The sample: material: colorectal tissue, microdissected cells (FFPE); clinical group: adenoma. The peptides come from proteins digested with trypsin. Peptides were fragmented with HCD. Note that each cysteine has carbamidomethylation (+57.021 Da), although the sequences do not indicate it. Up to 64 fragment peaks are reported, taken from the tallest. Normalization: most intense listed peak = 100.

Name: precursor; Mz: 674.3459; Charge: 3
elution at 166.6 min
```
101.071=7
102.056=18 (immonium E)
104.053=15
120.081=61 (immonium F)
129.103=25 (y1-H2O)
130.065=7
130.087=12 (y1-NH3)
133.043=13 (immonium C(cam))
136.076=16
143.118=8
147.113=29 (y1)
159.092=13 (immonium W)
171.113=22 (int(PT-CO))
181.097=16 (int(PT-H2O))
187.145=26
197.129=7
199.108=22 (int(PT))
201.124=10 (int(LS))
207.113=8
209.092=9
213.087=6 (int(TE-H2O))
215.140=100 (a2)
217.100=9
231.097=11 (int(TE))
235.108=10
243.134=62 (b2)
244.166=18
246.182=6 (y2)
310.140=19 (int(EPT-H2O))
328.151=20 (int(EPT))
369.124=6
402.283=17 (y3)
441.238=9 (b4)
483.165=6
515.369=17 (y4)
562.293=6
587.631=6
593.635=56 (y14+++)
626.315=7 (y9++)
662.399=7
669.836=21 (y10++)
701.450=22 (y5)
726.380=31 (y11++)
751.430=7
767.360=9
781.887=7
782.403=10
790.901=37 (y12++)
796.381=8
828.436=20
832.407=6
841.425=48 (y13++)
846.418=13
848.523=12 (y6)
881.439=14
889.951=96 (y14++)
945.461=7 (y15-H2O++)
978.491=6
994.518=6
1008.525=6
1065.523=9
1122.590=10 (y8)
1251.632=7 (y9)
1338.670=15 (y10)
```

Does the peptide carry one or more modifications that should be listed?
Modifications to report: none.

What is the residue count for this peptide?
Number of residues: 16.

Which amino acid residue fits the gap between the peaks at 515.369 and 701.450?
Observed 186.081, residue mass 186.079, matched to tryptophan (W).

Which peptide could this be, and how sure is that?
IEPTELSENCFWLRVK (near certain)